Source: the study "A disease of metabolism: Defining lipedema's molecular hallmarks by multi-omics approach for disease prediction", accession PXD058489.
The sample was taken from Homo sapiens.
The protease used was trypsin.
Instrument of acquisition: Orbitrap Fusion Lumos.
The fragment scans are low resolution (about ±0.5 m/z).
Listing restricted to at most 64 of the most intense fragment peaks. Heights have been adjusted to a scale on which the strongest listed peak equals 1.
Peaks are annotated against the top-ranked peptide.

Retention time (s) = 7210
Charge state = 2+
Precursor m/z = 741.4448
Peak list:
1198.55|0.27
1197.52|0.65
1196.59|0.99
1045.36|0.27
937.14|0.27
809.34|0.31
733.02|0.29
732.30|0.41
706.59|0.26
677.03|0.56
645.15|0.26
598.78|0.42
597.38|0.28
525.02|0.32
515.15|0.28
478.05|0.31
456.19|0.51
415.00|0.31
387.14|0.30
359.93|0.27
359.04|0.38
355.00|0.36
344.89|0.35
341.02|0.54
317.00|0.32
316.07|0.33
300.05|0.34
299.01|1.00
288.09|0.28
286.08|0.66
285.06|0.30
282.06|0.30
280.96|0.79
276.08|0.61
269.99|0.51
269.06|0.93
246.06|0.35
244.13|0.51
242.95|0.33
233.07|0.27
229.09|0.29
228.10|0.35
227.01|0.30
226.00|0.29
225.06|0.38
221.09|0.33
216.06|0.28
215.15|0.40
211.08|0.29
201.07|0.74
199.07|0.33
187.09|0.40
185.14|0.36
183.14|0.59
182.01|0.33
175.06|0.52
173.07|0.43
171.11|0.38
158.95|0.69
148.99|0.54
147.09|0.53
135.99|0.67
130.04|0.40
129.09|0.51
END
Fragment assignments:
ion	m/z
y1 +R	175.06
y11	1196.59
y11²⁺	598.78
y12²⁺ +R	677.03
b2 +ER	286.08
b7	809.34
b2-NH3	269.06
a3	355.00
precursor-H2O²⁺	732.30
y11 iso1	1197.52
Peptide call: ERPLSLLQLLGSR - 90%
Modified residues: none | Monoisotopic mass: 1480.8726 Da | Error: +1.7 ppm | Intensity explained: 21% | Measured neutral mass: 1480.875 Da